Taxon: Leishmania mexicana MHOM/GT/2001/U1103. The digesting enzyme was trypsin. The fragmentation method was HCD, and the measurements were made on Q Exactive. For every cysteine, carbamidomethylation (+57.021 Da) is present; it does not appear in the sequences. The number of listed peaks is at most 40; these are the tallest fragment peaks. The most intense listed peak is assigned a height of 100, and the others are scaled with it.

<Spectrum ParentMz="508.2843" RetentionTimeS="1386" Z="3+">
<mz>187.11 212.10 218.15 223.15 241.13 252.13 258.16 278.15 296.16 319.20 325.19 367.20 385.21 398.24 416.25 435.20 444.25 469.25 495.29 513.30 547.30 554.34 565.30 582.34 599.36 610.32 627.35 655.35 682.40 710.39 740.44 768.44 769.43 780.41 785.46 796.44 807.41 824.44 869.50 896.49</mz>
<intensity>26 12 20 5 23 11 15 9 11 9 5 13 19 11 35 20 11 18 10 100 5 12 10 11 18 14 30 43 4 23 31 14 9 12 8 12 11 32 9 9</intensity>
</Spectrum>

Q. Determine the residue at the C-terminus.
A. Lysine, K.

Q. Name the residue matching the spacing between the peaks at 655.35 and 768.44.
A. A residue mass of 113.08, that of leucine or isoleucine (L/I), matches the observed gap of 113.09.

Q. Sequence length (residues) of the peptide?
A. Number of residues: 14.

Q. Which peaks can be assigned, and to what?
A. y2 at 218.15 | y3 at 319.20 | y4 at 416.25 | y5 at 513.30 | y6 at 627.35 | b2 at 187.11 | b4 at 444.25 | b6 at 655.35 | b7 at 768.44 | b8 at 896.49 | y4-H2O at 398.24 | y5-H2O at 495.29 | y6-NH3 at 610.32 | a7 at 740.44 | internal PN at 212.10 | internal TR at 258.16 | internal PPT-H2O at 278.15 | internal PPT at 296.16 | internal PNL at 325.19 | internal PPTA at 367.20 | internal TRPN at 469.25

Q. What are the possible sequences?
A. {"SVTRPNLQNPPTAK": "very strong"}

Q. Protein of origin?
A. Small GTP-binding protein Rab1 (LMXM_27_0760, E9AYX8), residues 181 to 194.

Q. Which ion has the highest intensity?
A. m/z: 513.30 | Ion: y5 | Description: the last 5 residues (PPTAK), charge 1+

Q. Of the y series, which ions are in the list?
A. y2, y3, y4, y5 and y6.